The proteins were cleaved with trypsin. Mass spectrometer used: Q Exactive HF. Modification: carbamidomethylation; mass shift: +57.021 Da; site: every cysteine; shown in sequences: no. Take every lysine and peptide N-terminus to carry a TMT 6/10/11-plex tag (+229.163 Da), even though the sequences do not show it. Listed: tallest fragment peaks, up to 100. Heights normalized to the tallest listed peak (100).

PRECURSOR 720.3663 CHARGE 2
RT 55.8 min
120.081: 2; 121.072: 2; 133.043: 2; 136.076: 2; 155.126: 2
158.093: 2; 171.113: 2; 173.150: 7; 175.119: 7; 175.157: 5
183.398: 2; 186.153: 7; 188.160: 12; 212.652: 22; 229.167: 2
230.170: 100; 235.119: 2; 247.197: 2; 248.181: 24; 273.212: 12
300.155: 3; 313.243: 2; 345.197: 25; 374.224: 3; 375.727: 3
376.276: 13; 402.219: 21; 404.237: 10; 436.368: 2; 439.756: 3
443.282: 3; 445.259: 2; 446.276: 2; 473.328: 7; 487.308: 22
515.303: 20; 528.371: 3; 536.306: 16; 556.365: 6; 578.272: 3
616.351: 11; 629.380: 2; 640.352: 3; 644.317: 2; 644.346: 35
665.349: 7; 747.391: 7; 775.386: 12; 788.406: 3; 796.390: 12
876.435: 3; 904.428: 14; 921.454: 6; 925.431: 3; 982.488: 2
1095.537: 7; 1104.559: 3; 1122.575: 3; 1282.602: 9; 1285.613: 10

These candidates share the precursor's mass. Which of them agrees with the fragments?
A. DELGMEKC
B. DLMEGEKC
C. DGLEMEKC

C.

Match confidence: 0.99
Explained peaks: cleaved tag = 230.170, b4 = 644.346, b1 = 345.197, a3 = 487.308, b2 = 402.219, b3 = 515.303, y2 = 536.306, b6 = 904.428, y4 = 796.390, b5 = 775.386, a4 = 616.351, y3 = 665.349, a5 = 747.391, y7 = 1095.537, int GLE = 300.155, y5 = 925.431, a2 = 374.224, a6 = 876.435, Imm-C(cam) = 133.043